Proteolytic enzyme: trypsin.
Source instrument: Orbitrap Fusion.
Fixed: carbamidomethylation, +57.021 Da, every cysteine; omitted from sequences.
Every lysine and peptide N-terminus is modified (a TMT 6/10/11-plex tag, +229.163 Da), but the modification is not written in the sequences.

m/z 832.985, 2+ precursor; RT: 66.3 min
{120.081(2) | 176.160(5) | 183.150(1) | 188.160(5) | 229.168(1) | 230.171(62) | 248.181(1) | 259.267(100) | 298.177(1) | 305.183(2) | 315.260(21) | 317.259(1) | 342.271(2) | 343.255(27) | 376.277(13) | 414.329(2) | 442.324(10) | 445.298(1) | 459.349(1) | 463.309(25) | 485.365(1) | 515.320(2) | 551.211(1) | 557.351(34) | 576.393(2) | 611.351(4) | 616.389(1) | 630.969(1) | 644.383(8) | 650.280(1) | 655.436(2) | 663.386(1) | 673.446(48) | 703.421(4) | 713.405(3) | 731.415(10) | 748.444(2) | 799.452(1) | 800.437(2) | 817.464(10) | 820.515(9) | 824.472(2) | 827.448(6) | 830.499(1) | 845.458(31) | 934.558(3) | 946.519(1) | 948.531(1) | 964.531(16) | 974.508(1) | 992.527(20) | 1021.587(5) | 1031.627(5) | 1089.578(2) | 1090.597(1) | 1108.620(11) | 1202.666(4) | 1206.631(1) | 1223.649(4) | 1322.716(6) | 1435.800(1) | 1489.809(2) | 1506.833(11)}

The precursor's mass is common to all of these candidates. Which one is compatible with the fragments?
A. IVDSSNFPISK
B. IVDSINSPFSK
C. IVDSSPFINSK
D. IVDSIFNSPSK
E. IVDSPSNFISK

A fits best. Matched fragment ions of the b and y series: 19 for A, 11 for B, 13 for C, 11 for D and 13 for E.

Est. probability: 0.99
Fragment ions: y1+ at 376.277, y2+ at 463.309, y3+ at 576.393, y4+ at 673.446, y5+ at 820.515, y6+ at 934.558, y7+ at 1021.587, y8+ at 1108.620, y9+ at 1223.649, y10+ at 1322.716, b1+ at 343.255, b2+ at 442.324, b3+ at 557.351, b4+ at 644.383, b5+ at 731.415, b6+ at 845.458, b7+ at 992.527, b8+ at 1089.578, b9+ at 1202.666, y2-H2O+ at 445.298, y4-H2O+ at 655.436, y9-NH3+ at 1206.631, b5-H2O+ at 713.405, b6-H2O+ at 827.448, b7-H2O+ at 974.508, a1+ at 315.260, a2+ at 414.329, a4+ at 616.389, a5+ at 703.421, a6+ at 817.464, a7+ at 964.531, parent-NH3++ at 824.472, PIS internal at 298.177, imm(F) at 120.081, cleaved tag at 230.171